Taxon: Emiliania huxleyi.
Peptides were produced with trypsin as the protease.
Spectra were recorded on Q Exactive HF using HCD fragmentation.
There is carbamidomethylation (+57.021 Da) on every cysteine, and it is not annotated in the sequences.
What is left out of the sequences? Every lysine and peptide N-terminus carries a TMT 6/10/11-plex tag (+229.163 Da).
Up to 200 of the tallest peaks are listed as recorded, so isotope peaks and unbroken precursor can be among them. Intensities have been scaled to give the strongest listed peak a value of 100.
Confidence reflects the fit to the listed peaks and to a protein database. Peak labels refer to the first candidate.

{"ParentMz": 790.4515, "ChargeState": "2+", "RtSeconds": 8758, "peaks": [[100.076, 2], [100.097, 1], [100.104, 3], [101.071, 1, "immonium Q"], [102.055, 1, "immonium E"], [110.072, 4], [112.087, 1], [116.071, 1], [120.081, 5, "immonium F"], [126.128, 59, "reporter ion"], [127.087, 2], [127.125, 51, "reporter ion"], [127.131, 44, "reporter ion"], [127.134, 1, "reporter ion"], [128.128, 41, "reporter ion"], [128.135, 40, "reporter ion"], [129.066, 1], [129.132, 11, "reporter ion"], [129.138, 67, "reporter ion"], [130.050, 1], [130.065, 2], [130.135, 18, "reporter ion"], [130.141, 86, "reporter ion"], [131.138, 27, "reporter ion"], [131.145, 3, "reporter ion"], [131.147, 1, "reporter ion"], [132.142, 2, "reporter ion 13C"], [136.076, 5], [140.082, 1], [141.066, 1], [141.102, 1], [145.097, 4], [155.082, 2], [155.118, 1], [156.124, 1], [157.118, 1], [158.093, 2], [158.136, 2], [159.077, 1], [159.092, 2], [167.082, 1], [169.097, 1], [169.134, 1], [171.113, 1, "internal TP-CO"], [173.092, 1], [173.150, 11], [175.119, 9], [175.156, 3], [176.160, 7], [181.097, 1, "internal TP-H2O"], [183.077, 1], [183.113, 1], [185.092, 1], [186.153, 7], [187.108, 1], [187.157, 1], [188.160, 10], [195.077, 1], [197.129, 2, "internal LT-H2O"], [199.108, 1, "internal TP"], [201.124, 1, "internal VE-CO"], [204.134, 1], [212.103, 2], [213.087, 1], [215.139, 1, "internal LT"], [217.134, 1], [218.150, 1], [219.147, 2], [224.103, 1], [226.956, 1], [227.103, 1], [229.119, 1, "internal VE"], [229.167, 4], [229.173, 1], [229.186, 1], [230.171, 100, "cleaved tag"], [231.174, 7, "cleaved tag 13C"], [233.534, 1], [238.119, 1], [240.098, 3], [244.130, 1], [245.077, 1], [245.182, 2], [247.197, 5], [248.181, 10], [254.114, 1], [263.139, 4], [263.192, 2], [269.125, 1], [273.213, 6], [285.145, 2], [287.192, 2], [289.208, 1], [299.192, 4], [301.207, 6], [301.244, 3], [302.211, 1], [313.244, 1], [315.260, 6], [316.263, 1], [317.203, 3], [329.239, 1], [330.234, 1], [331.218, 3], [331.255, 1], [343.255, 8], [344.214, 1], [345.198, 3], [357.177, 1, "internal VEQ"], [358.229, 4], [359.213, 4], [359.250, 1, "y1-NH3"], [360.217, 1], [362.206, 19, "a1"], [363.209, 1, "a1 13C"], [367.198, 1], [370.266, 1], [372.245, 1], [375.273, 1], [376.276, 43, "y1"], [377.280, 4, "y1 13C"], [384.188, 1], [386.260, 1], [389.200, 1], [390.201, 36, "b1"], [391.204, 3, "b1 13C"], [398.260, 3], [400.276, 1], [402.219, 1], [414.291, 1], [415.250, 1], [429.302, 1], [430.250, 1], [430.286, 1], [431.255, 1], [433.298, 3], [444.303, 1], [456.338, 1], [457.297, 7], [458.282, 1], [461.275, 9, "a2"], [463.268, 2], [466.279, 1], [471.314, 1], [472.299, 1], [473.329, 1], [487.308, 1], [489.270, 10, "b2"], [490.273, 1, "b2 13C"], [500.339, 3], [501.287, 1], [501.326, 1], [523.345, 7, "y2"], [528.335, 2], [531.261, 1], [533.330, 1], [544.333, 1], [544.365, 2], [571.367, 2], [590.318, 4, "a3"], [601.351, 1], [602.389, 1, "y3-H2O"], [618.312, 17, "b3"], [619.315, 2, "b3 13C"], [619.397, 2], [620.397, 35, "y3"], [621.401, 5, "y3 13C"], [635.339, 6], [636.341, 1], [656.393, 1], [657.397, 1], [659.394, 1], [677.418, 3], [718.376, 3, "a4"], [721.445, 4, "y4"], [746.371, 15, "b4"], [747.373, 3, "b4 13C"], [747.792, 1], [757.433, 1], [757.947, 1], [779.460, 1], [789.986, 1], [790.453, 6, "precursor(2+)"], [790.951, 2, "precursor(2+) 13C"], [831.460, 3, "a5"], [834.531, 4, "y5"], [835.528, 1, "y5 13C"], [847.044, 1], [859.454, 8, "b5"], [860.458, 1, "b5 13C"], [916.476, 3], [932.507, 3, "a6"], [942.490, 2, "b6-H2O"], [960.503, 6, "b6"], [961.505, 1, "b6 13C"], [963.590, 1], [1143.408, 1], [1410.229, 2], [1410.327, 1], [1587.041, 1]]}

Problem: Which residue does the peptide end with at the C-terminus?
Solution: Residue: lysine (K).

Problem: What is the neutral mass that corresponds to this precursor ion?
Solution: Evaluating 2 × (m/z − 1.00728) gives 1578.888 Da.

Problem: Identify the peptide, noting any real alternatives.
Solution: CVEQLTPFK - 99%

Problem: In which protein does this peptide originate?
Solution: Triosephosphate isomerase (EMIHUDRAFT_438339, R1BGG4), residues 149 to 157; the same sequence is also encoded elsewhere (other genes: 1).